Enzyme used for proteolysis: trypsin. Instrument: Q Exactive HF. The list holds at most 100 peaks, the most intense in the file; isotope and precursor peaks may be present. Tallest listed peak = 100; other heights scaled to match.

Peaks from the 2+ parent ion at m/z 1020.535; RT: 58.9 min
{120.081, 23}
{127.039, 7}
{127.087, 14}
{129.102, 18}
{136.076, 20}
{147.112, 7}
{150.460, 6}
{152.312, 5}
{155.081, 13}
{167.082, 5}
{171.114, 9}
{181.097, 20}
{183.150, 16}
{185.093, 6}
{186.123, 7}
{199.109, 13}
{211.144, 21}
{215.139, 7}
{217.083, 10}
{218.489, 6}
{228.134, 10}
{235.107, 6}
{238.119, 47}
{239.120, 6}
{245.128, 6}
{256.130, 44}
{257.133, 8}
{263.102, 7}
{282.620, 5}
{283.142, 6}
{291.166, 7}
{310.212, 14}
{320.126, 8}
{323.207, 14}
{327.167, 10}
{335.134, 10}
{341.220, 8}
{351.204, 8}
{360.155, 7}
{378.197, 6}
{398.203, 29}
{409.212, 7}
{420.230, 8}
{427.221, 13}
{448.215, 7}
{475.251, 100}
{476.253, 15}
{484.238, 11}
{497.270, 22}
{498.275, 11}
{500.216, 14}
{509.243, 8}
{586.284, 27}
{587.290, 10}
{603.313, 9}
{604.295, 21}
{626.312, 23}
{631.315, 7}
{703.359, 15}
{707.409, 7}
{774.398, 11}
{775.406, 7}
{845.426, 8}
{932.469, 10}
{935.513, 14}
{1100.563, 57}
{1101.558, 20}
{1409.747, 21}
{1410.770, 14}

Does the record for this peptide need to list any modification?
Nope.

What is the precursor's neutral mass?
In daltons, 2039.055, from (m/z − 1.00728) × 2.

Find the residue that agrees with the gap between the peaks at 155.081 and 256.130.
The peaks are 101.049 apart, matching threonine (T) with residue mass 101.048.

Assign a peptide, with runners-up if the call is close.
GPTIDFPIVPASAAVEPSSGK (prob. 0.99)

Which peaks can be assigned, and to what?
mz,ion
120.081,immonium F
127.087,a2
129.102,y1-H2O
147.112,y1
155.081,b2
167.082,int PS-H2O
171.114,int AV
181.097,int PT-H2O
183.150,int PI-CO
185.093,int PS
186.123,y2-H2O
199.109,int PT
211.144,int PI
215.139,int TI
228.134,a3
235.107,int DF-CO
238.119,b3-H2O
239.120,b3-H2O isotope
245.128,int FP
256.130,b3
257.133,b3 isotope
263.102,int DF
291.166,y3
310.212,int PIV
327.167,int PASA
351.204,b4-H2O
360.155,int DFP
378.197,y4
398.203,int PASAA
427.221,int PTID
475.251,y5
476.253,y5 isotope
484.238,b5
497.270,int PASAAV
498.275,int PASAAV isotope
586.284,y6-H2O
587.290,y6-H2O isotope
603.313,a6
604.295,y6
631.315,b6
703.359,y7
774.398,y8
775.406,y8 isotope
845.426,y9
932.469,y10
1100.563,y12
1101.558,y12 isotope
1409.747,y15

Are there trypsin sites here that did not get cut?
Count: 0.